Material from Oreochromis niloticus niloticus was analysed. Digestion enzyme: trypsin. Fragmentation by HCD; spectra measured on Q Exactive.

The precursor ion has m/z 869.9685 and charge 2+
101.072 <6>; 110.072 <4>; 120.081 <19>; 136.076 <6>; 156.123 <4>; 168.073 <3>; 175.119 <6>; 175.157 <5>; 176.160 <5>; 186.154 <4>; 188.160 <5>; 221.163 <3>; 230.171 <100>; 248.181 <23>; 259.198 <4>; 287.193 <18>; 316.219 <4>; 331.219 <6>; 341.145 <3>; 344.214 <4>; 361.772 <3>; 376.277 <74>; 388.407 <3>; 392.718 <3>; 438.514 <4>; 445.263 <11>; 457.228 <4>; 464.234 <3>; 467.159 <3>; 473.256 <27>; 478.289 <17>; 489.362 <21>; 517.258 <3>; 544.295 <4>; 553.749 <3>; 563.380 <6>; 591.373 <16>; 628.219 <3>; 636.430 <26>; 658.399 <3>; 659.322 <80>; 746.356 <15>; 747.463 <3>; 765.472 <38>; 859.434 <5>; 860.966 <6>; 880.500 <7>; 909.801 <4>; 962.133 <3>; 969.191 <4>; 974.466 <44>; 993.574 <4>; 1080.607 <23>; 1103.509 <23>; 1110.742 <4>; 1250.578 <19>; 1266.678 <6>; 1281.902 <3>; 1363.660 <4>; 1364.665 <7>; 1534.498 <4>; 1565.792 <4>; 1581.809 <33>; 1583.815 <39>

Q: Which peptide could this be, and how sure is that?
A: (+229.16)-GGEADSLDEFLK(+229.16)
Confidence: firm

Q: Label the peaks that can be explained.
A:
120.081 imm F
230.171 tag ion
259.198 a_1
287.193 b_1
316.219 a_2
344.214 b_2
376.277 y_1
445.263 a_3
473.256 b_3
489.362 y_2
544.295 b_4
636.430 y_3
659.322 b_5
746.356 b_6
747.463 y_4-H2O
765.472 y_4
859.434 b_7
860.966 prec-H2O²⁺
880.500 y_5
974.466 b_8
1103.509 b_9
1250.578 b_10
1266.678 y_9
1363.660 b_11
1364.665 b_11 isotope

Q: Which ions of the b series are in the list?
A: b1, b2, b3, b4, b5, b6, b7, b8, b9, b10 and b11.

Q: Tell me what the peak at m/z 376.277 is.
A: m/z 376.277, ion y_1, the last residue (K), charge 1+.